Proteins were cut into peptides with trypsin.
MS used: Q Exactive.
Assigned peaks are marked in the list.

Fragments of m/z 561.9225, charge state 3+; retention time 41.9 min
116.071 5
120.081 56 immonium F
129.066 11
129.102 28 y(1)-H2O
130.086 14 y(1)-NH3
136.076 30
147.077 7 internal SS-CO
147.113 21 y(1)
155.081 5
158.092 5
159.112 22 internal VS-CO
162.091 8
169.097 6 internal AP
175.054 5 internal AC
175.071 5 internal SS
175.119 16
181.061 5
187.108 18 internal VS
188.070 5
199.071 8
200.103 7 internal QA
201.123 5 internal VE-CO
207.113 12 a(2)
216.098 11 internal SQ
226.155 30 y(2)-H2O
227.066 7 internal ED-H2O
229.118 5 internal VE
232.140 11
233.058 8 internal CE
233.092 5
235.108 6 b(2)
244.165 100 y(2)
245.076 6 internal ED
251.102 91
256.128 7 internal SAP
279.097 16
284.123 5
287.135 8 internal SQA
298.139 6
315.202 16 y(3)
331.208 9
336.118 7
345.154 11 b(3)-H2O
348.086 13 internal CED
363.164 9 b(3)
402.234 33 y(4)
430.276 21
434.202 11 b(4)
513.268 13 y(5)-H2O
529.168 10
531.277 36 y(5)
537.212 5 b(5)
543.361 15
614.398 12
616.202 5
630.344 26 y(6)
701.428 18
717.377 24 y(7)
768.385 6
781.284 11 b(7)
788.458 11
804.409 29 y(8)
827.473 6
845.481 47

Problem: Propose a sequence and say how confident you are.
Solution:
- FSQACEDVSSVESAPK	very strong, 99%
Looks chimeric with: DYGSSAIVVGR/2 at m/z 562.29, with 175.12 = y(1), 232.14 = y(2), 279.10 = b(2), 331.21 = y(3), 336.12 = b(3), 430.28 = y(4), 543.36 = y(5), 614.40 = y(6), 701.43 = y(7), 788.46 = y(8), 845.48 = y(9)